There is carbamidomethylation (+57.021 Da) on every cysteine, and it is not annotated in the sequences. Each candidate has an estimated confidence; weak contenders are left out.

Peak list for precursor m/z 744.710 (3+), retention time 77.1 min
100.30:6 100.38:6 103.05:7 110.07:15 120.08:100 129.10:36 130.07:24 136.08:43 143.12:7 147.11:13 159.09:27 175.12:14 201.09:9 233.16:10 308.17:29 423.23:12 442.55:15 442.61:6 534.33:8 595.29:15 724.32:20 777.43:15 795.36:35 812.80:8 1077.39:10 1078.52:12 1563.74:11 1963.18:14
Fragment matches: y1 +R = 175.12, y3 +FT = 423.23, y5 +GD = 595.29, y6 +E = 724.32, y7 +A = 795.36, b3 +IGH = 308.17, b5 +II = 534.33, b7 +QD = 777.43, b9 +WD = 1078.52, a2 = 143.12, AE internal = 201.09, imm H = 110.07, imm F = 120.08, imm W = 159.09
Matches:
* IGHIIQDWDVFIAEGDFTR (confidence 0.99)
Chemical formula: C103H150N26O30
Theoretical neutral mass: 2231.1011 Da
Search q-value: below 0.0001
From protein: Selenium-dependent molybdenum hydroxylase 1 (xdh, A0A0B7GUE1)

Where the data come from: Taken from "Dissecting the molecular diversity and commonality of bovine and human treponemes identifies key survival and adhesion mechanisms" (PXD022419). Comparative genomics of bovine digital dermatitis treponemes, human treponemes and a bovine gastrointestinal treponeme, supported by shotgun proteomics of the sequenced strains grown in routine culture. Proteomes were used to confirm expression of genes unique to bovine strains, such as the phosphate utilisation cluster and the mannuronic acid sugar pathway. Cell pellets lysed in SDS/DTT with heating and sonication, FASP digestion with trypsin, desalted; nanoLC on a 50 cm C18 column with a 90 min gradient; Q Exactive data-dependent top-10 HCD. Sample conditions: material: cell pellet. Digestion enzyme: trypsin. The peptides were measured on Q Exactive.